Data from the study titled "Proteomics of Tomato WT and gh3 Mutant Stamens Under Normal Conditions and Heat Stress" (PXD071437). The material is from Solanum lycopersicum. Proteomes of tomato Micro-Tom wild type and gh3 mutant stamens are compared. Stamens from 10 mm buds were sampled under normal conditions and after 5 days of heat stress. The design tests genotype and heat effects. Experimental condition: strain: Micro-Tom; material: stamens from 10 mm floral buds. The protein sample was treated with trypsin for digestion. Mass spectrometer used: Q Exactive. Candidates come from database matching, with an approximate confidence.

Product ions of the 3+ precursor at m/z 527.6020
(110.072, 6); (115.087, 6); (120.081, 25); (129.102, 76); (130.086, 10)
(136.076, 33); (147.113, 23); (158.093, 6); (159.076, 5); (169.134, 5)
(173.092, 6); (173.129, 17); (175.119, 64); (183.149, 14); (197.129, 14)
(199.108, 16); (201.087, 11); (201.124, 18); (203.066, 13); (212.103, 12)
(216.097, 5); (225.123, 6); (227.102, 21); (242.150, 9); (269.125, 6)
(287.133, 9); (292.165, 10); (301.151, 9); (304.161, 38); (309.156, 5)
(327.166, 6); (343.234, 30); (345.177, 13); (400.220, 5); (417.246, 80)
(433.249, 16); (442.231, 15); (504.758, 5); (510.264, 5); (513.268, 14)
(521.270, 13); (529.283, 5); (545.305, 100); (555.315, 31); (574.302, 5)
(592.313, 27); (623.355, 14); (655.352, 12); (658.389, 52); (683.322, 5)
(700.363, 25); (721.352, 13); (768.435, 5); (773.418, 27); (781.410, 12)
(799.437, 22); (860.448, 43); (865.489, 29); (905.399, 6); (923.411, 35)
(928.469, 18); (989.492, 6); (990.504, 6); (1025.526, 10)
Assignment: YKGTAAESDLQLER - 95%
Modified residues: none | Molecular formula: C67H109N19O25 | Calculated mass: 1579.7842 Da | Precursor error: -0.0 ppm | Intensity explained: 54% | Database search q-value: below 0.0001 | Taxon: Solanum lycopersicum | Neutral mass: 1579.784 Da
Fragment ions: immonium Y at 136.076 | y1-NH3 at 158.093 | GT internal at 159.076 | TA internal at 173.092 | y1 at 175.119 | AE internal at 201.087 | SD internal at 203.066 | LQ internal at 242.150 | y2-NH3 at 287.133 | b2 at 292.165 | GTAA internal at 301.151 | y2 at 304.161 | y3-NH3 at 400.220 | y3 at 417.246 | b5 at 521.270 | y4 at 545.305 | b6-H2O at 574.302 | b6 at 592.313 | y5 at 658.389 | y13-H2O(2+) at 700.363 | b7 at 721.352 | y6 at 773.418 | y7 at 860.448 | b9-H2O at 905.399 | b9 at 923.411 | y8 at 989.492 | y8+i at 990.504